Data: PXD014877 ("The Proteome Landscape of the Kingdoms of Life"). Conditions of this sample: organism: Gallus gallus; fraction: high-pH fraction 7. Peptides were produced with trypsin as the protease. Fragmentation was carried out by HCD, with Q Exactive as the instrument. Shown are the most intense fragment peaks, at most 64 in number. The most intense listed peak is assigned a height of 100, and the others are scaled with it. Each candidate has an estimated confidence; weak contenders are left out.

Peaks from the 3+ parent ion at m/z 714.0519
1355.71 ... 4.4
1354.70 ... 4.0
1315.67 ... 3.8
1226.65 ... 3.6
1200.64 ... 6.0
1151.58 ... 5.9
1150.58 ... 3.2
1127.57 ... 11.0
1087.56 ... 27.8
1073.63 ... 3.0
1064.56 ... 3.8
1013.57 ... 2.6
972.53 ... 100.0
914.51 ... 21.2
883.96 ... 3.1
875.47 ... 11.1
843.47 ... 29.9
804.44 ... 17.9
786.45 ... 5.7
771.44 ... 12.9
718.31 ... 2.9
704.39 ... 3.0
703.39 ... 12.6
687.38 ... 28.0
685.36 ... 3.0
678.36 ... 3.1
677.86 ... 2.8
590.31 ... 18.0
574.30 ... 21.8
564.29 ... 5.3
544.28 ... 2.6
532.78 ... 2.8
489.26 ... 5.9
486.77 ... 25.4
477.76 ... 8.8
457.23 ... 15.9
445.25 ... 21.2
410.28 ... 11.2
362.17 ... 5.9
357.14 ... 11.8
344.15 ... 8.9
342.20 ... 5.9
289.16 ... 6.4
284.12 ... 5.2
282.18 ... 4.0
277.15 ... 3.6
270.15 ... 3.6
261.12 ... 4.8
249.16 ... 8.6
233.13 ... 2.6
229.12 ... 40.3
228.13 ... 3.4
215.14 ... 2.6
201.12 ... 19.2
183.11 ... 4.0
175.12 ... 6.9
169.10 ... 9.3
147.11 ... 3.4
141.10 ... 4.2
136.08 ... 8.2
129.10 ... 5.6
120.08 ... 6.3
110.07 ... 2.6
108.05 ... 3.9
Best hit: KPALPYTPGSDVAGVIEGVGGR
Chance of being right: 99%
Monoisotopic mass: 2139.1324 Da
Mass error: +0.7 ppm
Explained intensity: 36%
Bonds covered: 11 of 21
Observed mass: 2139.134 Da
Order taken from the database: K1-L4, P5-T7, P8-D11, G18-V19
Peak annotations: 136.08 (immonium Y), 175.12 (y1), 228.13 (internal VAG), 282.18 (internal PAL), 289.16 (y3), 357.14 (internal PGSD), 362.17 (internal PYT), 410.28 (b4), 445.25 (y5), 564.29 (b11^2), 574.30 (y6), 677.86 (b14^2), 678.36 (b14^2 13C), 685.36 (y15^2), 687.38 (y7), 771.44 (b7), 786.45 (y8), 843.47 (y9), 914.51 (y10), 1013.57 (y11), 1127.57 (b11), 1226.65 (b12), 1354.70 (b14), 1355.71 (b14 13C)
Probably co-isolated: LDIDPATITWQR (2+, m/z 714.88): 229.12 (b2), 342.20 (b3), 457.23 (b4), 489.26 (y3), 590.31 (y4), 703.39 (y5), 804.44 (y6), 875.47 (y7), 972.53 (y8), 1087.56 (y9), 1200.64 (y10), 1315.67 (y11)